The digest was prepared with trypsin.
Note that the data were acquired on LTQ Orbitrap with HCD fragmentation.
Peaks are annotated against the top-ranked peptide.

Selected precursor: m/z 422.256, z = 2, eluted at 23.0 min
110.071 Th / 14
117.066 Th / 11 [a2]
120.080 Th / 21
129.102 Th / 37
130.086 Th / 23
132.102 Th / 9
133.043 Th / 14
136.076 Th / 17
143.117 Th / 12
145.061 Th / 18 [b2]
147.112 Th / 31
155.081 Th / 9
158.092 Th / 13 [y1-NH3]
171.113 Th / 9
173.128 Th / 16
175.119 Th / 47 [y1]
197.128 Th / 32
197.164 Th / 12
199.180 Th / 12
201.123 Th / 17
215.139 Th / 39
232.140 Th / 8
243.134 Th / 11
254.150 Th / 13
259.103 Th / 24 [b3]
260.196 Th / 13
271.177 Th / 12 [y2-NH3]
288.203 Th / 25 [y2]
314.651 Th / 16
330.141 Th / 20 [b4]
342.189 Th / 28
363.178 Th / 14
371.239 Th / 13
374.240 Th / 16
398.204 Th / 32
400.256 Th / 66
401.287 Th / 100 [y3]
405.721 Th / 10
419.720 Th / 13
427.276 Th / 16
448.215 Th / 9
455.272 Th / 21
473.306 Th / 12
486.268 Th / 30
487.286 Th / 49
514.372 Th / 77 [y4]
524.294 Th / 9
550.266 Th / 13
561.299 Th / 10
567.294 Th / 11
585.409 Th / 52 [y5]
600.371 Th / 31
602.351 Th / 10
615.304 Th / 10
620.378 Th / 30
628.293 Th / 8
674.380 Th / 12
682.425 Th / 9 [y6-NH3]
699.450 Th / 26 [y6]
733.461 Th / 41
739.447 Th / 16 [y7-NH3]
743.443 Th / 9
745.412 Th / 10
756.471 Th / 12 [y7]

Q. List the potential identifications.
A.
- SGNAIILR (0.99)

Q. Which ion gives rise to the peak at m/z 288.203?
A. Peak m/z 288.203 -> y2: the last 2 residues (LR), charge 1+.